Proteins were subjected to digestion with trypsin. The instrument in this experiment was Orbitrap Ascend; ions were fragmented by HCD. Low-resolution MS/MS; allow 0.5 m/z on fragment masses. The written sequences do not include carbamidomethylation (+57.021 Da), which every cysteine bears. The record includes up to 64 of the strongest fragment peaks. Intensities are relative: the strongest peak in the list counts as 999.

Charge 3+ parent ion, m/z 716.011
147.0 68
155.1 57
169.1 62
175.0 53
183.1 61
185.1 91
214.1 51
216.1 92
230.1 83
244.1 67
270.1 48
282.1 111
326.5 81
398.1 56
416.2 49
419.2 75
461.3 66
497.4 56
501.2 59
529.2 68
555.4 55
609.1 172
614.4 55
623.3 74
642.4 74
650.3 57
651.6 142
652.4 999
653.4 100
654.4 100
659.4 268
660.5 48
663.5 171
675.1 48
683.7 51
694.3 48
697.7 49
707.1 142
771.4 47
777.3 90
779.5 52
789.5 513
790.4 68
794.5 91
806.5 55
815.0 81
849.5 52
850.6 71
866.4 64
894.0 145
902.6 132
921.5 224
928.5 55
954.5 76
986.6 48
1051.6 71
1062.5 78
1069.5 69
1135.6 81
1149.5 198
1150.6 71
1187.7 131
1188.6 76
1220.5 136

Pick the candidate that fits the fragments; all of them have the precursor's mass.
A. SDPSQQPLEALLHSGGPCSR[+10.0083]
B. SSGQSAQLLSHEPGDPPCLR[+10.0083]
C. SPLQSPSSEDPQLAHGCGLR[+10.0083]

Final answer: B, SSGQSAQLLSHEPGDPPCLR[+10.0083]. Matched b and y ions by option: 2 for A, 14 for B and 2 for C.

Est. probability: 99%
Interpreted peaks:
y1: 185.1
y3++: 230.1
y4: 555.4
y5: 652.4
y8: 921.5
y8++: 461.3
y10: 1187.7
y14++: 815.0
y15++: 850.6
y16++: 894.0
y18++: 986.6
b2: 175.0
b3-H2O: 214.1
a2: 147.0
y5 M+1: 653.4
y10 M+1: 1188.6